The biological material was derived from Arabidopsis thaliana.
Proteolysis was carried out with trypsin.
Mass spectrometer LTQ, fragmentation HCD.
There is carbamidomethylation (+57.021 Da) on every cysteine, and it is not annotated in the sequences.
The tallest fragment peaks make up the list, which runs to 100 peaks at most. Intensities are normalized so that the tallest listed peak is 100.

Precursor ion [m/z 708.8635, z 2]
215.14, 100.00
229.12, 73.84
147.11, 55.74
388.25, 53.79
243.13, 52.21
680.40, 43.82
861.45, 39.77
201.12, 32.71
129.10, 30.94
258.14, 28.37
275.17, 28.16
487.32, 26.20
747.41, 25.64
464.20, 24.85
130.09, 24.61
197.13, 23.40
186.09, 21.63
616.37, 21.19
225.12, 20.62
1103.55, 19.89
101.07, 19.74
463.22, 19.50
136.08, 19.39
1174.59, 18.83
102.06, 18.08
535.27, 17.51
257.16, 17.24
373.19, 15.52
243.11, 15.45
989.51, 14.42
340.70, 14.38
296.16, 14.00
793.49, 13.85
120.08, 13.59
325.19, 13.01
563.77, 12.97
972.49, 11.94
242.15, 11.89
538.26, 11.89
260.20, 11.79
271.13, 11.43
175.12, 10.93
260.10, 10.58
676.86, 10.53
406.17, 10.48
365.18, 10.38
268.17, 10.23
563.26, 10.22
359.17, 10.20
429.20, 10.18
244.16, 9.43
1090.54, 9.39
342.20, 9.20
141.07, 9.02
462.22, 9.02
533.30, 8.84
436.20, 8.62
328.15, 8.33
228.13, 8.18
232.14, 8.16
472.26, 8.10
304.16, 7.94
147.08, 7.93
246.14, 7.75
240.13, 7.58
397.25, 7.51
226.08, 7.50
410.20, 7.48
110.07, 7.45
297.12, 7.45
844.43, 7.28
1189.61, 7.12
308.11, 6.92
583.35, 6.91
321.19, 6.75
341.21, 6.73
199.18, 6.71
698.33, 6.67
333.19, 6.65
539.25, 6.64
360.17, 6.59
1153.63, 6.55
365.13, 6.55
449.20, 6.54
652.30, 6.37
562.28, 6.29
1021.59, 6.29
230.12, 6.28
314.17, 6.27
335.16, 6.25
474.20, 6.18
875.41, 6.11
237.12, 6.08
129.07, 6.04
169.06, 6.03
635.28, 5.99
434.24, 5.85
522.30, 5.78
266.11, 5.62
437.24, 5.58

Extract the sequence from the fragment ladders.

A precursor at m/z 708.8635 with charge 2+ means a neutral mass of 1415.712 Da.

y series, read from the C-terminus, beginning at water plus a proton (19.018):
y1 147.11: +128.09 = K
y2 275.17: +128.06 = Q
y3 388.25: +113.08 = L/I
y4 487.32: +99.07 = V
y5 616.37: +129.05 = E
y6 747.41: +131.04 = M
y7 861.45: +114.04 = N
y8 989.51: +128.06 = Q
y9 1103.55: +114.04 = N
y10 1174.59: +71.04 = A
Remaining mass between the last y ion and MH+: 242.13 = a gap, perhaps E + L/I, or K + N

b ladder as read from the N-terminus, with a proton (1.007) as the base:
b2 243.13: +242.12 = a gap, perhaps E + L/I, or K + N
b3 314.17: +71.04 = A

These singly charged ions give only part of the sequence: [242.12 Da]ANQNMEVLQK. L is written for L/I.

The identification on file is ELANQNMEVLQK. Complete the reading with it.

- EL: calculated 242.127, observed 242.12
Whole peptide: calculated 1415.708 Da, measured 1415.712.

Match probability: 0.99
Annotated peaks: 215.14 -> a2 | 229.12 -> int EV | 147.11 -> y1 | 388.25 -> y3 | 243.13 -> b2 | 861.45 -> y7 | 201.12 -> int EV-CO | 129.10 -> y1-H2O | 258.14 -> y2-NH3 | 275.17 -> y2 | 487.32 -> y4 | 747.41 -> y6 | 130.09 -> y1-NH3 | 186.09 -> int AN | 616.37 -> y5 | 225.12 -> b2-H2O | 1103.55 -> y9 | 101.07 -> imm Q | 1174.59 -> y10 | 102.06 -> a1 | 257.16 -> y2-H2O | 243.11 -> int NQ | 989.51 -> y8 | 296.16 -> b3-H2O | 242.15 -> int LQ | 538.26 -> b5-H2O | 342.20 -> int EVL | 410.20 -> b4-H2O | 539.25 -> b5-NH3 | 652.30 -> b6-H2O | 314.17 -> b3 | 474.20 -> int NMEV